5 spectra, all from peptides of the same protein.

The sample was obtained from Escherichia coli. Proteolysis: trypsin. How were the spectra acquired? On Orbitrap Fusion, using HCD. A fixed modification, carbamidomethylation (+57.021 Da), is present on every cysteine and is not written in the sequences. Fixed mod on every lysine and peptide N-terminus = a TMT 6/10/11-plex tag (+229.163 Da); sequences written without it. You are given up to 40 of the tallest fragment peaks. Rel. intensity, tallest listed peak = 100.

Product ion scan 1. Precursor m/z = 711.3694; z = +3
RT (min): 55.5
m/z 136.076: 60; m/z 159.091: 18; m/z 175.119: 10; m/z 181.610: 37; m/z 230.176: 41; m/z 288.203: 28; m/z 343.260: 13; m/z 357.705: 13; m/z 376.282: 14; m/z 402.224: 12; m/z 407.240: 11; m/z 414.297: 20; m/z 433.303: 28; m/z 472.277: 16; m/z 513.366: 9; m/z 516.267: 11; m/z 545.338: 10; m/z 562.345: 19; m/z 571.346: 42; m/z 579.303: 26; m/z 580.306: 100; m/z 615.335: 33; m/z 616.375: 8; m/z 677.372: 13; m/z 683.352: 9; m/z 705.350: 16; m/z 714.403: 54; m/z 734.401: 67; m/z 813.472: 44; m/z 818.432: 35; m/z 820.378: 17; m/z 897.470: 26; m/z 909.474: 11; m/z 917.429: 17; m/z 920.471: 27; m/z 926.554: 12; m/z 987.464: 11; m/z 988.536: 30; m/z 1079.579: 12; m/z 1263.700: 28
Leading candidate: AIMASDLGLNPN(+0.98)SAGSDIR
Confidence: 0.98
Marked peaks:
- 175.119: y1+
- 288.203: y2+
- 414.297: b2+
- 545.338: b3+
- 616.375: b4+
- 705.350: y7+
- 818.432: b6+
- 820.378: y8+
- 917.429: y9+
- 988.536: b8+

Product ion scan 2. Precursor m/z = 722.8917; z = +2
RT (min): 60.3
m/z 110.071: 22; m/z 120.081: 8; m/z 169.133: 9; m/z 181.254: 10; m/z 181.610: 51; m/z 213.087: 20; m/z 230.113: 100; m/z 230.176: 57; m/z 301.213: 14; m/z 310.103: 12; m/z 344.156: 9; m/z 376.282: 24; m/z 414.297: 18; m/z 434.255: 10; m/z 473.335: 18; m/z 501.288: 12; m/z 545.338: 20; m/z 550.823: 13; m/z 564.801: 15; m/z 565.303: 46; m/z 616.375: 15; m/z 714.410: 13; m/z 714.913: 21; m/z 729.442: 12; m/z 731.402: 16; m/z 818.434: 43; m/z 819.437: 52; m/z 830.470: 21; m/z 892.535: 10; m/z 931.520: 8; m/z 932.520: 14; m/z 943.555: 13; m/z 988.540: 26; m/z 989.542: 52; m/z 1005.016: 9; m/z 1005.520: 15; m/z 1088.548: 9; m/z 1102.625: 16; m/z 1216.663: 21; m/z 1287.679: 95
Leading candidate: AIMASDLGLNPN
Confidence: 0.99
Marked peaks:
- 213.087: y2-NH3+
- 230.113: y2+
- 301.213: b1+
- 344.156: y3+
- 414.297: b2+
- 545.338: b3+
- 616.375: b4+
- 818.434: b6+
- 931.520: b7+
- 988.540: b8+

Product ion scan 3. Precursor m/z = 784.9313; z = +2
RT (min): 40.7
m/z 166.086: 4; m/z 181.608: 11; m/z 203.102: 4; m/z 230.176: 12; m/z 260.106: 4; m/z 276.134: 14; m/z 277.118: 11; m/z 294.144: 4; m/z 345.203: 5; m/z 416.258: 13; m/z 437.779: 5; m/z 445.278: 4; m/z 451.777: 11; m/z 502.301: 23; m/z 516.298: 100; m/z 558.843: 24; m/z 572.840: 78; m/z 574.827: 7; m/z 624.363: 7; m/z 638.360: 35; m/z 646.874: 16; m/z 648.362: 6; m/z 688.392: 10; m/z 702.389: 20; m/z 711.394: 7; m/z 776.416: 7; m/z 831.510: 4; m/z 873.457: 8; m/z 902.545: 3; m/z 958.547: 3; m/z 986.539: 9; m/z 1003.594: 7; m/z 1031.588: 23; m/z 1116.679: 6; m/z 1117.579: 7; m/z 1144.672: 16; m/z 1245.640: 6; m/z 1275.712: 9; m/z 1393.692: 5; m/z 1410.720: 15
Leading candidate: DKEAELMQF
Confidence: 0.99
Marked peaks:
- 166.086: y1+
- 277.118: y2-NH3+
- 294.144: y2+
- 345.203: b1+
- 451.777: b4++
- 516.298: b5++
- 572.840: b6++
- 638.360: b7++
- 702.389: b8++
- 776.416: p-NH3++
- 831.510: b3+
- 902.545: b4+
- 1003.594: a5+
- 1031.588: b5+
- 1116.679: a6+
- 1144.672: b6+
- 1275.712: b7+

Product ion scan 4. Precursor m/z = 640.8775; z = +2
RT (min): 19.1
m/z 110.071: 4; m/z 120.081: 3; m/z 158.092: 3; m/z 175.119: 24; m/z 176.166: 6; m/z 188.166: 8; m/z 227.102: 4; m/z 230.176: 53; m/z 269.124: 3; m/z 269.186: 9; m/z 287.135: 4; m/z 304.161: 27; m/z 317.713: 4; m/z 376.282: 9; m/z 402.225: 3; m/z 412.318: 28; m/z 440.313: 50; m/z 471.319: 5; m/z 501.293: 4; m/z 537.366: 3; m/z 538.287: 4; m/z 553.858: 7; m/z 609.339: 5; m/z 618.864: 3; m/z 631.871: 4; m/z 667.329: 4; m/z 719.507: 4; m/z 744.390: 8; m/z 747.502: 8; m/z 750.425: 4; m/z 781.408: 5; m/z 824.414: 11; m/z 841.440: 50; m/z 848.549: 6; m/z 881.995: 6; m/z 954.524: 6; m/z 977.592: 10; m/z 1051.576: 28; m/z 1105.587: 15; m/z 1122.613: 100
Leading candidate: PLPPLTEER
Confidence: 0.99
Marked peaks:
- 158.092: y1-NH3+
- 175.119: y1+
- 287.135: y2-NH3+
- 304.161: y2+
- 412.318: a2+
- 440.313: b2+
- 537.366: b3+
- 538.287: PPLTE internal
- 631.871: p-H2O++
- 667.329: PPLTEE internal
- 719.507: a5+
- 744.390: y6+
- 747.502: b5+
- 824.414: y7-NH3+
- 841.440: y7+
- 848.549: b6+
- 954.524: y8+
- 977.592: b7+

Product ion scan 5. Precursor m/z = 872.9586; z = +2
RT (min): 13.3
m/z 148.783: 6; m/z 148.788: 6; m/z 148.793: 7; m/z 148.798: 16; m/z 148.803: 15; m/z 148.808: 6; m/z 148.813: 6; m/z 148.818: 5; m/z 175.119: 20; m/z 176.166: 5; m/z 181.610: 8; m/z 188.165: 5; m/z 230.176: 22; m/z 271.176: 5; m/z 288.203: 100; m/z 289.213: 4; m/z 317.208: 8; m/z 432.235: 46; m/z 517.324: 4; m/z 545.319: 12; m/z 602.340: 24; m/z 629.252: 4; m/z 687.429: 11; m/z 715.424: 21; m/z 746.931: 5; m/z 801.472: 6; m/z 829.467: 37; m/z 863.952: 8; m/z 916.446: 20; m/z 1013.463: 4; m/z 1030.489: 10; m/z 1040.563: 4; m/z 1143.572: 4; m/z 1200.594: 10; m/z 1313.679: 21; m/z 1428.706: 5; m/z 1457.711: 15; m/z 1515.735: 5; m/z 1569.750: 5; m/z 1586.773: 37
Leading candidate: SDLGLNPNSAGSDIR
Confidence: 0.99
Marked peaks:
- 175.119: y1+
- 271.176: y2-NH3+
- 288.203: y2+
- 317.208: b1+
- 432.235: b2+
- 517.324: a3+
- 545.319: b3+
- 602.340: b4+
- 687.429: a5+
- 715.424: b5+
- 801.472: a6+
- 829.467: b6+
- 863.952: p-H2O++
- 916.446: y9+
- 1013.463: y10-NH3+
- 1030.489: y10+
- 1040.563: b8+
- 1143.572: y11+
- 1200.594: y12+
- 1313.679: y13+
- 1428.706: y14+
- 1457.711: b13+

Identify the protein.
Ribosome-recycling factor (frr, P0A807).

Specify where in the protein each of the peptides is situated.
AIMASDLGLNPN (81-92), AIMASDLGLNPNSAGSDIR (81-99), SDLGLNPNSAGSDIR (85-99), PLPPLTEER (101-109), DKEAELMQF (177-185).

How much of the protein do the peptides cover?
Together they cover 37 out of 185 residues (20%).